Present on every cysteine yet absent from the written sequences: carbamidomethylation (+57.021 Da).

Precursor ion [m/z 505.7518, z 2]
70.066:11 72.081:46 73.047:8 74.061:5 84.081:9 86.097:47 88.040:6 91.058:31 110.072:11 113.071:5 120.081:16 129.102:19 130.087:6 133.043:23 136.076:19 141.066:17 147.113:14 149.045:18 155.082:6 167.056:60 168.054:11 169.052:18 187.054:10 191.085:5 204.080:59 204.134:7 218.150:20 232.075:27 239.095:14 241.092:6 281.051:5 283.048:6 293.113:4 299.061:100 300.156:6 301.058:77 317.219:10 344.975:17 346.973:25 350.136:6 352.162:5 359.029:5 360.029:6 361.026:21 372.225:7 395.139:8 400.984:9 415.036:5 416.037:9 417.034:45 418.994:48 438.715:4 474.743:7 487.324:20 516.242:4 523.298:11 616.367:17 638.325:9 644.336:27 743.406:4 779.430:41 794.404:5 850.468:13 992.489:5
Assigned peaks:
147.113 y1+ +K
218.150 y2+ +A
317.219 y3+ +V
487.324 y5+ +GL
616.367 y6+ +E
779.430 y7+ +Y
850.468 y8+ +A
232.075 b2+ +CA
395.139 b3+ +Y
129.102 y1-H2O+
130.087 y1-NH3+
133.043 a1+
204.080 a2+
300.156 int. EGL
350.136 int. YEG
72.081 imm V
84.081 imm K-NH3
86.097 imm L/I
136.076 imm Y
Rank 1: CAYEGLVAK
Estimated confidence: very high, 99%
Mods: only the fixed ones; Elemental formula: C44H71N11O14S; Matched intensity: 36%; Backbone bonds with an ion: 7 of 8; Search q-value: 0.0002; Source protein: Putative SAM-dependent methyltransferase (NVIE_019750, A0A060HRS8); Location: 294-302; Species: Nitrososphaera viennensis; Residues the ladder does not order: G5-L6

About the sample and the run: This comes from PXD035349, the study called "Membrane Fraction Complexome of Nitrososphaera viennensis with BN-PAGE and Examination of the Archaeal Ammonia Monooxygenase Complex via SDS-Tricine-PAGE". Species sampled: Nitrososphaera viennensis EN76. Sample details: strain: EN76; material: membrane fraction; medium: freshwater medium with ammonium chloride and pyruvate; setting: continuous bioreactor culture; extract: n-dodecyl-beta-D-maltoside solubilised membrane proteins, gel bands. The enzyme used for digestion was trypsin. The measurements were made on Q Exactive HF. The software merged each recognised isotope cluster into one peak at charge 1.